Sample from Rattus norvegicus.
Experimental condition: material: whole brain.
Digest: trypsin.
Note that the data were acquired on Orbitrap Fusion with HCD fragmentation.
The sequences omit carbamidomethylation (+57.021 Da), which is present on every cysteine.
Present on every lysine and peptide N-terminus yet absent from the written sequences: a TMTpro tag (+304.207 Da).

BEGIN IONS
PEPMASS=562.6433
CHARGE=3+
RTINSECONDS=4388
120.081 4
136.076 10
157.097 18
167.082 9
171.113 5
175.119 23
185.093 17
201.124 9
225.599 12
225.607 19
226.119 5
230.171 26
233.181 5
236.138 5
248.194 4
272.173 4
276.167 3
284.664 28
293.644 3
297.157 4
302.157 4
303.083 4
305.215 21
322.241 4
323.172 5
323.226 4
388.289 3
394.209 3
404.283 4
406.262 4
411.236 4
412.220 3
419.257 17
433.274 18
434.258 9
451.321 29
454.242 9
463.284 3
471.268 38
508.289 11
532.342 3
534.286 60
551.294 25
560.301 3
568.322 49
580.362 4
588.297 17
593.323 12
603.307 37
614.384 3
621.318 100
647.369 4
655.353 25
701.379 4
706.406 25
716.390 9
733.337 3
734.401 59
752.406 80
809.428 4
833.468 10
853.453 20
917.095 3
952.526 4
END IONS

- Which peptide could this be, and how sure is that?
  {"NDSIVTPSPPQAR": 0.99}

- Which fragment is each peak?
  175.119,y1
471.268,y4
236.138,y4++
568.322,y5
284.664,y5++
655.353,y6
752.406,y7
853.453,y8
952.526,y9
419.257,b1
534.286,b2
621.318,b3
734.401,b4
833.468,b5
454.242,y4-NH3
551.294,y5-NH3
603.307,b3-H2O
716.390,b4-H2O
593.323,a3
706.406,a4
157.097,int PS-CO
167.082,int PS-H2O
185.093,int PS
201.124,int SI
226.119,int PQ
297.157,int PQA
323.172,int PPQ
394.209,int PPQA
305.215,tag ion

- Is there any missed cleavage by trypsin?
  There are none.

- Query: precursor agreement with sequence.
  Expected m/z 562.6429; deviation +0.7 ppm.